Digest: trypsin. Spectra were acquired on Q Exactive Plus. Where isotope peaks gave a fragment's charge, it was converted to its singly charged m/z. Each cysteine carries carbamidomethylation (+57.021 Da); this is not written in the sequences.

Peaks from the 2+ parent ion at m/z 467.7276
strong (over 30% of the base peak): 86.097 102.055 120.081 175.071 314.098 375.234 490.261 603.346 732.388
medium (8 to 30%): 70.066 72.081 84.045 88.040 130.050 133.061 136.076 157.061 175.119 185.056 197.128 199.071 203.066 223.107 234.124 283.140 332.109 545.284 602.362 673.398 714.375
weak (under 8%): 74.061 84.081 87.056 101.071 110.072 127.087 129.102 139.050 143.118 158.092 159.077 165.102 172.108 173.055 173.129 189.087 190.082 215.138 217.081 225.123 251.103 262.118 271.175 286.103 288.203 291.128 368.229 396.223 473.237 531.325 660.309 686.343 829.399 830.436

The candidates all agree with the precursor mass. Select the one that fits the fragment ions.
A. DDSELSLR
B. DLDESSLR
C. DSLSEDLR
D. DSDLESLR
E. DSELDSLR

E fits best.

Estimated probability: 99%
Fragment annotation: [(175.119, "y1"), (288.203, "y2"), (375.234, "y3"), (490.261, "y4"), (603.346, "y5"), (732.388, "y6"), (203.066, "b2"), (332.109, "b3"), (158.092, "y1-NH3"), (271.175, "y2-NH3"), (473.237, "y4-NH3"), (714.375, "y6-H2O"), (185.056, "b2-H2O"), (314.098, "b3-H2O"), (88.040, "a1"), (175.071, "a2"), (189.087, "SE-CO internal"), (199.071, "SE-H2O internal"), (217.081, "SE internal"), (84.045, "immonium E-H2O"), (86.097, "immonium L/I"), (102.055, "immonium E")]